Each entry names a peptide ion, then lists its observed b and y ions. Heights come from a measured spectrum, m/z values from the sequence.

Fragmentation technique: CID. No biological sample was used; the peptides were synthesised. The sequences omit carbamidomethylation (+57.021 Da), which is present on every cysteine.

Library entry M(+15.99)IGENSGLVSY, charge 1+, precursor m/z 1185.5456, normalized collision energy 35
447.191 (702) "b4+"
561.234 (1754) "b5+"
625.319 (351) "y6+"
648.266 (702) "b6+"
705.287 (526) "b7+"
739.362 (1228) "y7+"
818.371 (3860) "b8+"
868.405 (351) "y8+"
917.440 (10000) "b9+"
925.426 (1578) "y9+"
1004.472 (5264) "b10+"

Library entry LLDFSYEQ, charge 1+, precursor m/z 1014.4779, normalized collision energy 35
342.202 (500) "b3+"
439.182 (900) "y3+"
489.271 (300) "b4+"
526.214 (1400) "y4+"
576.303 (1300) "b5+"
673.283 (1600) "y5+"
739.366 (4800) "b6+"
788.310 (1700) "y6+"
868.409 (10000) "b7+"
901.394 (100) "y7+"

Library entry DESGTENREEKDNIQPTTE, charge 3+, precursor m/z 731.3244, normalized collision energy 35
245.077 (147) "b2+"
249.108 (588) "y2+"
447.209 (4412) "y4+"
575.267 (883) "y5+"
752.811 (147) "b13++"
787.376 (147) "y13++"
809.353 (2942) "b14++"
851.898 (147) "y14++"
873.382 (10000) "b15++"
902.421 (294) "y15++"
921.909 (294) "b16++"
930.932 (588) "y16++"
972.432 (4119) "b17++"
974.448 (3235) "y17++"
1022.956 (2793) "b18++"
1147.450 (441) "b10+"

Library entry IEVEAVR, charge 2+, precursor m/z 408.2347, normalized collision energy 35
175.119 (100) "y1+"
243.134 (5498) "b2+"
274.187 (200) "y2+"
287.171 (200) "y5++"
342.202 (700) "b3+"
345.224 (500) "y3+"
351.693 (200) "y6++"
471.245 (200) "b4+"
474.267 (1899) "y4+"
573.336 (10000) "y5+"
702.378 (800) "y6+"

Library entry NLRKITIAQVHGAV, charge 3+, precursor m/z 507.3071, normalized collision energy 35
189.123 (250) "y2+"
228.134 (500) "b2+"
246.145 (500) "y3+"
313.211 (1000) "b5++"
341.188 (1000) "y7++"
363.735 (750) "b6++"
383.204 (1250) "y4+"
384.235 (1000) "b3+"
397.730 (1000) "y8++"
420.277 (2500) "b7++"
448.253 (1500) "y9++"
455.795 (1000) "b8++"
482.272 (1000) "y5+"
512.330 (750) "b4+"
569.359 (1751) "b10++"
610.331 (1500) "y6+"
625.414 (2001) "b5+"
637.888 (10000) "b11++"
646.893 (750) "y12++"
666.399 (2500) "b12++"
681.368 (5000) "y7+"
701.917 (5000) "b13++"
703.436 (2251) "y13++"
726.462 (750) "b6+"
794.452 (1250) "y8+"
895.500 (750) "y9+"

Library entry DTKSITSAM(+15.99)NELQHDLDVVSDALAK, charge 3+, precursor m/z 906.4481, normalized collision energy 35
331.234 (225) "y3+"
345.177 (337) "b3+"
401.737 (225) "y8++"
402.271 (1011) "y4+"
432.209 (562) "b4+"
459.251 (112) "y9++"
476.226 (225) "b9++"
515.793 (225) "y10++"
517.298 (450) "y5+"
533.248 (225) "b10++"
545.293 (674) "b5+"
597.769 (450) "b11++"
604.330 (1236) "y6+"
641.836 (1686) "y12++"
646.341 (787) "b6+"
654.311 (337) "b12++"
703.398 (1461) "y7+"
705.865 (450) "y13++"
718.340 (225) "b13++"
733.373 (450) "b7+"
762.407 (899) "y14++"
786.870 (1011) "b14++"
802.467 (2135) "y8+"
804.410 (787) "b8+"
826.928 (787) "y15++"
844.383 (1910) "b15++"
883.950 (1686) "y16++"
917.494 (1011) "y9+"
951.445 (674) "b9+"
957.467 (1236) "y17++"
958.439 (2698) "b17++"
992.986 (2023) "y18++"
1007.973 (1686) "b18++"
1030.578 (1798) "y10+"
1036.502 (3821) "y19++"
1057.507 (674) "b19++"
1065.488 (450) "b10+"
1087.026 (8877) "y20++"
1101.023 (674) "b20++"
1143.568 (4270) "y21++"
1145.605 (2360) "y11+"
1158.537 (2023) "b21++"
1187.084 (10000) "y22++"
1194.055 (674) "b22++"
1194.531 (1236) "b11+"
1250.597 (899) "b23++"
1282.664 (1349) "y12+"
1286.116 (337) "b24++"
1301.655 (112) "y24++"
1307.615 (337) "b12+"
1410.722 (337) "y13+"
1435.673 (562) "b13+"
1523.806 (112) "y14+"

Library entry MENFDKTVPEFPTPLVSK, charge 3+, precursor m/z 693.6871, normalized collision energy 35
223.652 (200) "y4++"
234.145 (300) "y2+"
261.090 (600) "b2+"
272.179 (300) "y5++"
333.213 (100) "y3+"
371.229 (1801) "y7++"
375.133 (1899) "b3+"
433.689 (200) "b7++"
444.763 (2200) "y8++"
446.297 (300) "y4+"
483.223 (400) "b8++"
509.284 (200) "y9++"
522.202 (400) "b4+"
531.750 (200) "b9++"
543.350 (1899) "y5+"
557.811 (10000) "y10++"
596.271 (900) "b10++"
607.345 (900) "y11++"
637.229 (3301) "b5+"
644.398 (900) "y6+"
657.869 (900) "y12++"
669.805 (3301) "b11++"
718.332 (200) "b12++"
721.916 (200) "y13++"
741.451 (6899) "y7+"
765.324 (600) "b6+"
768.856 (200) "b13++"
779.430 (700) "y14++"
817.382 (600) "b14++"
852.964 (200) "y15++"
866.371 (600) "b7+"
873.924 (100) "b15++"
888.519 (1400) "y8+"
909.985 (3501) "y16++"
923.458 (700) "b16++"
965.440 (8301) "b8+"
966.974 (3000) "b17++"
974.507 (1000) "y17++"
1017.562 (400) "y9+"
1114.614 (1400) "y10+"
1191.535 (1100) "b10+"
1338.604 (800) "b11+"

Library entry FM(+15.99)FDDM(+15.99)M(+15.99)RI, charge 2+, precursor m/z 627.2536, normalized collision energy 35
288.203 (312) "y2+"
295.111 (3230) "b2+"
435.238 (417) "y3+"
442.180 (833) "b3+"
480.202 (521) "y7++"
553.719 (1250) "y8++"
557.206 (833) "b4+"
561.706 (2188) "b8++"
582.274 (1354) "y4+"
672.233 (833) "b5+"
697.301 (1459) "y5+"
812.328 (2500) "y6+"
819.269 (104) "b6+"
959.396 (10000) "y7+"

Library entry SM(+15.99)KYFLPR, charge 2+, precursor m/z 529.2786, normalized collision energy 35
175.119 (1600) "y1+"
235.075 (1600) "b2+"
263.620 (200) "b4++"
272.172 (2700) "y2+"
348.197 (200) "y5++"
363.170 (1300) "b3+"
385.256 (2100) "y3+"
393.696 (200) "b6++"
412.245 (4700) "y6++"
442.223 (300) "b7++"
485.763 (1500) "y7++"
532.324 (900) "y4+"
673.301 (900) "b5+"
695.388 (10000) "y5+"
786.385 (1200) "b6+"
823.482 (4299) "y6+"
883.438 (600) "b7+"

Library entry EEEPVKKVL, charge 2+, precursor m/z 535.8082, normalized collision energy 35
231.170 (2142) "y2+"
259.092 (1428) "b2+"
342.244 (2142) "y6++"
356.679 (714) "b6++"
359.265 (1428) "y3+"
388.135 (1428) "b3+"
406.766 (2856) "y7++"
470.261 (10000) "b8++"
471.287 (2856) "y8++"
487.360 (1428) "y4+"
683.481 (6431) "y6+"
812.524 (1428) "y7+"
840.446 (2856) "b7+"

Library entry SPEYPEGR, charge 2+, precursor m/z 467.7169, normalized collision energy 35
185.092 (1300) "b2+"
229.622 (1801) "y4++"
232.140 (1300) "y2+"
314.135 (2700) "b3+"
361.183 (400) "y3+"
375.674 (100) "y6++"
424.201 (3999) "y7++"
458.236 (10000) "y4+"
477.198 (1200) "b4+"
621.299 (3999) "y5+"
703.293 (600) "b6+"
750.342 (2700) "y6+"